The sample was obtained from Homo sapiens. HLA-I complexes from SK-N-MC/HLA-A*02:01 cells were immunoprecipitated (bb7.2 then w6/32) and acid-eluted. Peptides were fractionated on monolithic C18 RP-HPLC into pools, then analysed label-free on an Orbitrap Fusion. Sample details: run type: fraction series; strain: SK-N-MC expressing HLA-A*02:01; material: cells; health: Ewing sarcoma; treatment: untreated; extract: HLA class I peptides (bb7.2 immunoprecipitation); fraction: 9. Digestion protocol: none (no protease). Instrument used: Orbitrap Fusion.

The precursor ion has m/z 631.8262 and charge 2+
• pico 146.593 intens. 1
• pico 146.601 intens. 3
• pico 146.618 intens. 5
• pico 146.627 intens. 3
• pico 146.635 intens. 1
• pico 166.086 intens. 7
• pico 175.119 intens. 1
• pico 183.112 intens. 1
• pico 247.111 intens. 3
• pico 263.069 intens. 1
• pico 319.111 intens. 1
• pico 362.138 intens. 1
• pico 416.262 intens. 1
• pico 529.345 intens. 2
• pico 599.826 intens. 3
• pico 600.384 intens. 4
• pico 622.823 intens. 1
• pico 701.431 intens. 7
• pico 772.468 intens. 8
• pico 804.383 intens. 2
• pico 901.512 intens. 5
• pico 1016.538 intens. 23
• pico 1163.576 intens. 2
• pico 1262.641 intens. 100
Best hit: VM[Oxidation]DEATALQLR
Reliability: high
Modifications: oxidation on M2; Theoretical neutral mass: 1261.6336 Da; Share of listed intensity explained: 87%
Explained peaks: 175.119 y(1), 416.262 y(3), 529.345 y(4), 600.384 y(5), 701.431 y(6), 772.468 y(7), 901.512 y(8), 1016.538 y(9), 1163.576 y(10), 247.111 b(2), 362.138 b(3), 183.112 b(2)-CH4SO, 599.826 p-CH4SO++, 622.823 p-H2O++, 1262.641 p